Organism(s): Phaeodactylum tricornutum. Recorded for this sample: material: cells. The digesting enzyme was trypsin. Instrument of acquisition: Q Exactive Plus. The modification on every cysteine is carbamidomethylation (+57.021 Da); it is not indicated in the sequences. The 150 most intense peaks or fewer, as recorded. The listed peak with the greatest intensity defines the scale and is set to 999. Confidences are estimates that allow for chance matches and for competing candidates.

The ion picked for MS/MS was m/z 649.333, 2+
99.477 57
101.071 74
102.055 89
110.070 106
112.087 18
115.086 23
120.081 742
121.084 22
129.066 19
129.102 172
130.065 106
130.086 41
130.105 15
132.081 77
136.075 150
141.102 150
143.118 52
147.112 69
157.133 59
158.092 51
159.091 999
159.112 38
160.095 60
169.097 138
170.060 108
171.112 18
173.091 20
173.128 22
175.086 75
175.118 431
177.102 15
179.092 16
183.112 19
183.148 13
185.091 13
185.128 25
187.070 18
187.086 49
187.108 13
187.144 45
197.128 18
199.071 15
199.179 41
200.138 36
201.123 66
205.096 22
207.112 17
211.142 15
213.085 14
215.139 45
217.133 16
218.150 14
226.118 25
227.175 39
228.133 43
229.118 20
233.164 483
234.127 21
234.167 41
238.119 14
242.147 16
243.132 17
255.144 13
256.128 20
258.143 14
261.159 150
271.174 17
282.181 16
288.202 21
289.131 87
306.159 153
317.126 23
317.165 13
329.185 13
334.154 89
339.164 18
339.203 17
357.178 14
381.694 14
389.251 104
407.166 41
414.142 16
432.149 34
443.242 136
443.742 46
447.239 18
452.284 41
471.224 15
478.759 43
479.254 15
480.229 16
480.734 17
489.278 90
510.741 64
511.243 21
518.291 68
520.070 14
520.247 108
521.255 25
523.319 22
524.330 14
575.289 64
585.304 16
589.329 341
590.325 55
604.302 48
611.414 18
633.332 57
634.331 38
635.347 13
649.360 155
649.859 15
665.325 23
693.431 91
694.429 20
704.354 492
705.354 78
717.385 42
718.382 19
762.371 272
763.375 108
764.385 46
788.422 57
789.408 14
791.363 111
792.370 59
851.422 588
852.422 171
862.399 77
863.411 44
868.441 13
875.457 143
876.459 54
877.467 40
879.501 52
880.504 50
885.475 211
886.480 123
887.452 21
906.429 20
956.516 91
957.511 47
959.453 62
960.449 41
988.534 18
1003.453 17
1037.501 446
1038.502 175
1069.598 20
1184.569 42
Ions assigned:
- E immonium, 102.055
- R-NH3 immonium, 112.087
- F immonium, 120.081
- F immonium iso1, 121.084
- y1-NH3, 158.092
- W immonium, 159.091
- W immonium iso1, 160.095
- y1, 175.118
- internal DA, 187.070
- internal TL-CO, 187.144
- internal TL-H2O, 197.128
- internal TL, 215.139
- a2, 233.164
- a2 iso1, 234.167
- b2, 261.159
- y2-NH3, 271.174
- y2, 288.202
- internal FW-CO, 306.159
- internal FW, 334.154
- y3, 389.251
- b3, 447.239
- y8-NH3(2+), 510.741
- y8-NH3(2+) iso1, 511.243
- y4, 518.291
- y5, 589.329
- y6, 704.354
- y6 iso1, 705.354
- y7, 851.422
- y7 iso1, 852.422
- y8, 1037.501
- y8 iso1, 1038.502
- y9, 1184.569
Suggested sequence: LFWFDAETLR (prob. 0.99)
PTMs: none | Bonds covered: 9 of 9 | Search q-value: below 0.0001 | From protein: SURF1-like protein (PHATRDRAFT_bd1384, B7S471) | Location: 239-248 | Species: Phaeodactylum tricornutum | Observed mass: 1296.651 Da